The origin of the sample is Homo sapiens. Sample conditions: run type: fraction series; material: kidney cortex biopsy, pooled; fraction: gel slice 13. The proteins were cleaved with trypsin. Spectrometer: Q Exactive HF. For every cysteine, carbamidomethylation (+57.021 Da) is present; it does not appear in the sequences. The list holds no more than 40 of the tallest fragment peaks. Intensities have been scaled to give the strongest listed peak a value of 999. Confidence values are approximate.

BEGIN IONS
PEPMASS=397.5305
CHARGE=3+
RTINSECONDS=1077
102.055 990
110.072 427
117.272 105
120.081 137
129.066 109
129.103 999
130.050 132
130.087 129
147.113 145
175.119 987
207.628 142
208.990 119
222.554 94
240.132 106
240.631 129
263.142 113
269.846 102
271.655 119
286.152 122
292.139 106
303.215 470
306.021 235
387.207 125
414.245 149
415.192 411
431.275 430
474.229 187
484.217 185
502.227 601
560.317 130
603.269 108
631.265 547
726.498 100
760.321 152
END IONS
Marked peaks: 175.12 y1, 303.22 y2, 431.28 y3, 560.32 y4, 130.05 b1, 286.15 b2, 415.19 b3, 502.23 b4, 631.27 b5, 760.32 b6, 414.25 y3-17, 207.63 y3-17^2, 271.66 y4-18^2, 484.22 b4-18, 102.06 a1, 474.23 a4
Rank 1: [Formyl]-TRESEEQKR 90%
Calculated mass: 1189.5687 Da
Precursor error: +0.8 ppm
Matched intensity: 63%
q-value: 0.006
Source protein: Glutamate dehydrogenase 1, mitochondrial (GLUD1, P00367)
Protein positions: 91-99
Measured neutral mass: 1189.570 Da